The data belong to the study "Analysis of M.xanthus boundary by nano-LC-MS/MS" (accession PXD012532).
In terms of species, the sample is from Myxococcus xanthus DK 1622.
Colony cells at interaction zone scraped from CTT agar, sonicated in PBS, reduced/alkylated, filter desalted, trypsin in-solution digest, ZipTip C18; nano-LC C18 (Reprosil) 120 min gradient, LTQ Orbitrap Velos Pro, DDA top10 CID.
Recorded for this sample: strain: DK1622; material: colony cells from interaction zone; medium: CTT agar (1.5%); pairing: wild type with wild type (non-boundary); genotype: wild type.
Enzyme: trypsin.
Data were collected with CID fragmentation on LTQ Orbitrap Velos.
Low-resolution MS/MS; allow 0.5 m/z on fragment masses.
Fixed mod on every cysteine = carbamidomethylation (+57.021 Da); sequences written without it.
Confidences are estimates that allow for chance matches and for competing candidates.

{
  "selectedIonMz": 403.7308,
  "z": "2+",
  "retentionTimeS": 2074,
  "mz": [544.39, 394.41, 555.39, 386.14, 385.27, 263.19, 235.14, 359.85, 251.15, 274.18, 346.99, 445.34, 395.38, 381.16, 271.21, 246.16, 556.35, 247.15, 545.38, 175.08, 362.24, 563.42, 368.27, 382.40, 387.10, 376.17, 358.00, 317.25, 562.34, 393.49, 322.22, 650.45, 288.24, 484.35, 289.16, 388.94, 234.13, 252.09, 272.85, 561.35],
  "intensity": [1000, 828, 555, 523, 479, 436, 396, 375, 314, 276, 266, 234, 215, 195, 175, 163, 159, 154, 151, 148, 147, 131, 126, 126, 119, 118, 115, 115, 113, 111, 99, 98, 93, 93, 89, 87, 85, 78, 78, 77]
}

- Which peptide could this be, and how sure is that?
  VYVQAAR, probability 0.99

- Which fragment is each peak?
  y1 175.08
a2 235.14
y2 246.16
b2 263.19
y5^2+ 272.85
y3 317.25
b3 362.24
precursor-H2O^2+ 394.41
y4 445.34
y5 544.39
y5 M+1 545.38
b5 561.35